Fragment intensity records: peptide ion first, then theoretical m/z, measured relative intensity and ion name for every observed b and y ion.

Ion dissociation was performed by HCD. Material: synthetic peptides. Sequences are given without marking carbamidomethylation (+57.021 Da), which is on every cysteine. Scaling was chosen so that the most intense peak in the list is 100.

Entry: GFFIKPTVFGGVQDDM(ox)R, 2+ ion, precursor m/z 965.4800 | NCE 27
- 205.0972;6 (b2)
- 322.1544;14 (y2)
- 352.1656;97 (b3)
- 437.1813;5 (y3)
- 465.2496;23 (b4)
- 669.3113;2 (y12++)
- 680.2668;1 (y5)
- 690.3973;1 (b6)
- 733.3588;22 (y13++)
- 789.9009;5 (y14++)
- 863.4351;4 (y15++)
- 890.5134;6 (b8)
- 893.3782;8 (y8)
- 1037.5819;2 (b9)
- 1040.4465;13 (y9)
- 1094.6033;1 (b10)
- 1139.5150;2 (y10)
- 1240.5626;5 (y11)
- 1337.6155;100 (y12)
- 1465.7104;11 (y13)
- 1493.7787;1 (b14)
- 1608.8057;6 (b15)

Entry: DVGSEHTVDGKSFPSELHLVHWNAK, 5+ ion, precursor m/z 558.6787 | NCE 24
- 147.1128;10 (y1)
- 215.1026;93 (b2)
- 272.1241;3 (b3)
- 328.1692;4 (y5++)
- 335.5190;3 (y8+++)
- 377.7034;4 (y6++)
- 434.2454;5 (y7++)
- 477.5895;16 (y12+++)
- 502.7749;10 (y8++)
- 518.2722;10 (y4)
- 526.6123;5 (y13+++)
- 598.3213;5 (y15+++)
- 617.3284;100 (y16+++)
- 623.8382;5 (y10++)
- 655.3311;18 (y5)
- 655.6708;11 (y17+++)
- 667.3542;13 (y11++)
- 688.6935;10 (y18+++)
- 715.8806;74 (y12++)
- 722.3761;11 (y19+++)
- 726.3053;43 (b7)
- 754.3995;16 (y6)
- 768.0624;10 (y20+++)
- 789.4148;12 (y13++)
- 811.0766;8 (y21+++)
- 832.9308;30 (y14++)
- 867.4835;8 (y7)

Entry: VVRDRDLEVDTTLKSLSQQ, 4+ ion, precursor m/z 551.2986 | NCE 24
- 147.0764;100 (y1)
- 275.1350;4 (y2)
- 362.1670;4 (y3)
- 371.2037;4 (b6++)
- 492.2671;5 (b8++)
- 541.8013;7 (b9++)
- 576.6477;10 (b15+++)
- 599.3148;25 (b10++)
- 614.3424;35 (b16+++)
- 643.3531;41 (b17+++)
- 649.8386;19 (b11++)
- 668.6834;8 (y17+++)
- 686.0393;76 (b18+++)
- 690.3781;9 (y6)
- 700.3624;32 (b12++)
- 756.9045;60 (b13++)
- 803.4622;3 (y7)
- 820.9520;11 (b14++)
- 864.4680;5 (b15++)

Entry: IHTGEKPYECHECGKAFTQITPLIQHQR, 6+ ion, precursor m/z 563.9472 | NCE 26
- 175.1190;4 (y1)
- 220.6219;7 (y3++)
- 251.1503;47 (b2)
- 284.6512;3 (y4++)
- 297.8435;8 (y7+++)
- 303.1775;13 (y2)
- 331.5261;4 (y8+++)
- 333.6821;3 (b6++)
- 341.1932;8 (y5++)
- 352.1979;6 (b3)
- 382.2085;3 (b7++)
- 397.7352;5 (y6++)
- 440.2365;35 (y3)
- 445.5895;2 (y11+++)
- 446.2616;100 (y7++)
- 451.5399;2 (b11+++)
- 463.7402;5 (b8++)
- 494.5541;3 (b12+++)
- 496.7854;50 (y8++)
- 528.2615;7 (b9++)
- 538.2620;12 (b5)
- 553.3275;25 (y9++)
- 568.2950;40 (y4)
- 608.2768;3 (b10++)
- 633.3403;3 (y16+++)
- 666.3569;4 (b6)
- 667.8806;2 (y11++)
- 676.8062;2 (b11++)
- 681.3791;18 (y5)
- 741.3275;3 (b12++)
- 758.6737;7 (b19+++)
- 794.4631;4 (y6)
- 796.3684;4 (b20+++)
- 830.0510;3 (b21+++)
- 891.5159;12 (y7)
- 992.5636;2 (y8)

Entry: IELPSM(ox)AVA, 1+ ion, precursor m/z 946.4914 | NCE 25
- 243.1339;2 (b2)
- 356.2180;2 (b3)
- 407.1959;3 (y4)
- 453.2708;1 (b4)
- 494.2279;1 (y5)
- 540.3028;1 (b5)
- 591.2807;100 (y6)
- 687.3382;9 (b6)
- 704.3647;32 (y7)
- 758.3753;22 (b7)
- 833.4073;1 (y8)
- 857.4437;31 (b8)

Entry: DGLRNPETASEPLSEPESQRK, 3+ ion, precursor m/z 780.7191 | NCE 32
- 147.1128;2 (y1)
- 372.7036;28 (y6++)
- 391.6932;3 (b7++)
- 431.2725;3 (y3)
- 437.2249;2 (y7++)
- 442.2170;21 (b8++)
- 477.7356;8 (b9++)
- 480.7409;11 (y8++)
- 518.3045;11 (y4)
- 521.2516;7 (b10++)
- 537.2829;4 (y9++)
- 556.2838;14 (b5)
- 585.8093;63 (y10++)
- 634.2993;7 (b12++)
- 647.3471;6 (y5)
- 650.3306;3 (y11++)
- 693.8466;3 (y12++)
- 744.3999;100 (y6)
- 782.3792;23 (b7)
- 873.4424;25 (y7)
- 883.4268;12 (b8)
- 954.4639;20 (b9)
- 960.4745;64 (y8)
- 1041.4960;16 (b10)
- 1073.5586;15 (y9)
- 1386.6859;4 (y12)
- 1596.7500;5 (b15)

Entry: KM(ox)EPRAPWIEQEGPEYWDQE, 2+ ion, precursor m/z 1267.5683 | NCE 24
- 276.1376;2 (b2)
- 405.1802;19 (b3)
- 577.2253;4 (y4)
- 658.3341;2 (b5)
- 729.3712;7 (b6)
- 740.2886;10 (y5)
- 897.9276;7 (b15++)
- 966.3840;6 (y7)
- 979.4593;18 (b16++)
- 1012.5033;4 (b8)
- 1065.4818;9 (y17++)
- 1072.4989;30 (b17++)
- 1125.5874;10 (b9)
- 1130.0031;100 (y18++)
- 1130.0125;100 (b18++)
- 1152.4480;6 (y9)
- 1194.0417;28 (b19++)
- 1203.5208;15 (y19++)
- 1254.6300;9 (b10)
- 1280.5066;8 (y10)
- 1382.6885;5 (b11)
- 1409.5492;5 (y11)
- 1511.7311;11 (b12)
- 1568.7526;4 (b13)

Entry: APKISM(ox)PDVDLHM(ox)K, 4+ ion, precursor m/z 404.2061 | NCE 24
- 147.1128;5 (y1)
- 169.0972;6 (b2)
- 216.1072;4 (y3++)
- 272.6492;53 (y4++)
- 294.1482;12 (y2)
- 297.1921;2 (b3)
- 322.6754;6 (b6++)
- 324.1603;17 (y8+++)
- 330.1627;4 (y5++)
- 371.2018;1 (b7++)
- 379.6969;15 (y6++)
- 410.2762;3 (b4)
- 428.7153;6 (b8++)
- 431.2071;18 (y3)
- 437.2104;5 (y7++)
- 482.5757;19 (y12+++)
- 485.7368;100 (y8++)
- 497.3082;9 (b5)
- 514.9267;72 (y13+++)
- 535.7630;4 (b10++)
- 544.2912;11 (y4)
- 559.2545;2 (y9++)
- 602.7704;4 (y10++)
- 644.3436;8 (b6)
- 659.3125;36 (y11++)
- 659.3181;36 (y5)
- 723.3600;7 (y12++)
- 758.3865;15 (y6)
- 873.4135;10 (y7)
- 970.4662;9 (y8)